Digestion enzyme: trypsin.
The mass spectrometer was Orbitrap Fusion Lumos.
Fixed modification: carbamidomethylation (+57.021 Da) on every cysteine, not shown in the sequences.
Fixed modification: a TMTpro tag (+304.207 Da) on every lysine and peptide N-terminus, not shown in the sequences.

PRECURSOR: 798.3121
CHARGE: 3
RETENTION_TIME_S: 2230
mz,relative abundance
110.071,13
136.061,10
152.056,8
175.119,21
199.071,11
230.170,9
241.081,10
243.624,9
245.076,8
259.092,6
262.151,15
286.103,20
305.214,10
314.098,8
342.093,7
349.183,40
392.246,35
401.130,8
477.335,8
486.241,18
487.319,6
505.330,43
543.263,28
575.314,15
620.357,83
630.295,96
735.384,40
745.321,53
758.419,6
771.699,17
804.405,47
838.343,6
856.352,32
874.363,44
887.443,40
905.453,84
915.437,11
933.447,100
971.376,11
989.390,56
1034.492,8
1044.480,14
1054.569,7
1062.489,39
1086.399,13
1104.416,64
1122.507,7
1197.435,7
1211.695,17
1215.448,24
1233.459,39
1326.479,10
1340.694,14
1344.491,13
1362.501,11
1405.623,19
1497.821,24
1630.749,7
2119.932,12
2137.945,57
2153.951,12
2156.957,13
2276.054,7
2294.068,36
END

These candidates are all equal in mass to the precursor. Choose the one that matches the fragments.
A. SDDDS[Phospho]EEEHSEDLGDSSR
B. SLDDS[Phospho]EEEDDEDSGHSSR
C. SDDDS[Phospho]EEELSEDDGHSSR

Candidate B, SLDDS[Phospho]EEEDDEDSGHSSR.

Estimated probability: 99%
Peak identities: [(175.119, "y1"), (262.151, "y2"), (349.183, "y3"), (486.241, "y4"), (243.624, "y4++"), (543.263, "y5"), (630.295, "y6"), (745.321, "y7"), (874.363, "y8"), (989.390, "y9"), (1104.416, "y10"), (1233.459, "y11"), (1362.501, "y12"), (392.246, "b1"), (505.330, "b2"), (620.357, "b3"), (735.384, "b4"), (856.352, "y8-H2O"), (971.376, "y9-H2O"), (1086.399, "y10-H2O"), (1215.448, "y11-H2O"), (1344.491, "y12-H2O"), (487.319, "b2-H2O"), (804.405, "b5-H3PO4"), (933.447, "b6-H3PO4"), (1062.489, "b7-H3PO4"), (477.335, "a2"), (241.081, "int(EE-H2O)"), (245.076, "int(ED)"), (259.092, "int(EE)"), (110.071, "imm(H)"), (305.214, "tag ion")]